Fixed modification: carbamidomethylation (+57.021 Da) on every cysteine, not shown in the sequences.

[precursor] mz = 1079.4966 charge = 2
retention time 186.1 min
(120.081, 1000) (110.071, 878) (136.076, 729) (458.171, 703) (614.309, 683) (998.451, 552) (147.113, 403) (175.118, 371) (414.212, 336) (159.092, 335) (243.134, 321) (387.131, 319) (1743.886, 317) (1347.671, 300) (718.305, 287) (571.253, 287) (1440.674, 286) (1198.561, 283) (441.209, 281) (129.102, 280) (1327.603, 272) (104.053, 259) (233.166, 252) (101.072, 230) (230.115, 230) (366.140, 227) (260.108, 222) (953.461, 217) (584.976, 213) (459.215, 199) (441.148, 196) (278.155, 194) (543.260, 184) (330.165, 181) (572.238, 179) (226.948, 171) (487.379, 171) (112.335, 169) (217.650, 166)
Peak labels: y1 147.11, y2 278.16, y3 441.21, y8 998.45, y10 1198.56, y11 1327.60, y12 1440.67, b3 330.17, b4 459.22, b6 718.31, y1-H2O 129.10, b5-H2O 572.24, imm(Q) 101.07, imm(M) 104.05, imm(Y) 136.08
Proposed sequence: TDLEMQIESLN[Deamidated]EELAYMK (probable)
Mods: deamidation on N11 | Chemical formula: C92H148N20O35S2 | Cleavages seen: 9 of 17 | Order not fixed by the main ion series: T1-L3, M5-Q6, S9-L10, N11-A15

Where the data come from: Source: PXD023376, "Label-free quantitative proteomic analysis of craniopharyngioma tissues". The sample under study is from Homo sapiens. Recorded for this sample: material: tumor tissue; clinical group: papillary craniopharyngioma. The peptides come from proteins digested with trypsin. The fragmentation method was HCD, and the measurements were made on Q Exactive Plus.